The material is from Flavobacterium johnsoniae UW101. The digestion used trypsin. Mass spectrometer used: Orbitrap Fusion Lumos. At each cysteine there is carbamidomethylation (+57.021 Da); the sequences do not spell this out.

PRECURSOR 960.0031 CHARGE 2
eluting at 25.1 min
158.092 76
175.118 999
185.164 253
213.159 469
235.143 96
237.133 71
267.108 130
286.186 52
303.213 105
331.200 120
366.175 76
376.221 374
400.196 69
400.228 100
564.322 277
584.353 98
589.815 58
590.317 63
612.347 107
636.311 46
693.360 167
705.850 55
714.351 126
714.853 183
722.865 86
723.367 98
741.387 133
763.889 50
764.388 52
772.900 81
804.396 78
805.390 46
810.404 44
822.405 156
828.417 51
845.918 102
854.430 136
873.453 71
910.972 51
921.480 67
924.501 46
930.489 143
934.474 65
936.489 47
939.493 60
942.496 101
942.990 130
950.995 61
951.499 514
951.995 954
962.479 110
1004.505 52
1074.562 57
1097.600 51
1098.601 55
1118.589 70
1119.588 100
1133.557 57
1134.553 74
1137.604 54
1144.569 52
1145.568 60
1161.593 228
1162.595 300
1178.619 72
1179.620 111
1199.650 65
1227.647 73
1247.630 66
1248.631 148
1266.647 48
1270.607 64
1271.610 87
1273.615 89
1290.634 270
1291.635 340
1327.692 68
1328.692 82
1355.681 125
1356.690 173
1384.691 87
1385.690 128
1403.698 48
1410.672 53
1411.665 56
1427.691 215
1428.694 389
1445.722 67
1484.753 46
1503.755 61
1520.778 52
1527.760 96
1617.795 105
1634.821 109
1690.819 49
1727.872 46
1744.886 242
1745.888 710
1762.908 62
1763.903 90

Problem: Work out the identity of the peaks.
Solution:
  175.118 y1
  951.995 prec-NH3^2+i
  951.499 prec-NH3^2
  213.159 b2
  376.221 b3
  1291.635 y10-NH3+i
  1162.595 y9-NH3+i
  564.322 y4
  1290.634 y10-NH3
  185.164 a2
  1744.886 b14
  1161.593 y9-NH3
  1427.691 y11-NH3
  714.853 y11-NH3^2+i
  1356.690 b11+i
  693.360 y5
  822.405 y6
  741.387 b6
  267.108 int. HE
  714.351 y11-NH3^2
  1355.681 b11
  612.347 b5
  303.213 y2
  400.228 y3-NH3
  723.367 y11^2+i
  584.353 a5
  722.865 y11^2
  1328.692 a11+i
  804.396 y6-H2O
  158.092 y1-NH3
  366.175 int. VHE
  1178.619 y9
  237.133 int. VH
  400.196 int. YVH
  1327.692 a11
  590.317 y9^2+i
  950.995 prec-H2O^2
  589.815 y9^2
  1074.562 y8-NH3
  1098.601 b9+i
  286.186 y2-NH3
  764.388 y12-NH3^2+i
  828.417 b7
  1097.600 b9
  763.889 y12-NH3^2
  1484.753 b12-H2O
  1727.872 b14-NH3
  810.404 b7-H2O

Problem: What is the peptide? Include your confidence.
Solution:
* VLYVHESIREEFNKR - 0.99

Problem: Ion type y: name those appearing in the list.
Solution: y1, y2, y4, y5, y6, y9 and y11.

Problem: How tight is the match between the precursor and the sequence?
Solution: From the calculated m/z, 960.0103, an error of -7.5 ppm follows.